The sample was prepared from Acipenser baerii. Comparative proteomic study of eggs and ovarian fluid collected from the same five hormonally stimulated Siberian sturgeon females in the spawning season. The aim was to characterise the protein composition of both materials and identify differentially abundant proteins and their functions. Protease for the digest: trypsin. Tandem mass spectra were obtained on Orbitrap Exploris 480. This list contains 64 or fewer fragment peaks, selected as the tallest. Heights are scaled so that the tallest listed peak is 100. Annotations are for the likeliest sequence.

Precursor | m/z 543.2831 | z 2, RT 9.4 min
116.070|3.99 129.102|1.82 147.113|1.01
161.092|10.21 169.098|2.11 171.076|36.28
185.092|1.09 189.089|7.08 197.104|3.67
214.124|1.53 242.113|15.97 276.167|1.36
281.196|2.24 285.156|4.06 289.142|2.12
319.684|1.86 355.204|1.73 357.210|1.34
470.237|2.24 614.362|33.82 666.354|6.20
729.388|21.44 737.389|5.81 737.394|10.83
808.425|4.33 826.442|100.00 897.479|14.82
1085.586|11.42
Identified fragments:
  161.092 y2+
  357.210 y4+
  614.362 y6+
  729.388 y7+
  826.442 y8+
  897.479 y9+
  189.089 b2+
  808.425 y8-H2O+
  171.076 b2-H2O+
  242.113 b3-H2O+
  169.098 internal AP
  470.237 internal PDTR
  666.354 internal PDTRPV
Ranking:
#1 STAPDTRPVAA - 0.99
PTMs: none
Molecular formula: C45H76N14O17
Intensity explained: 82%
Cleavages seen: 6 of 10
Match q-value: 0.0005
Protein match: Vitellogenin-like (AOXY_G13922, A0AAD8G1Q3)
Position in protein: 597-607
Measured neutral mass: 1084.552 Da
Order not fixed by the main ion series: S1-T2, T6-R7, P8-V9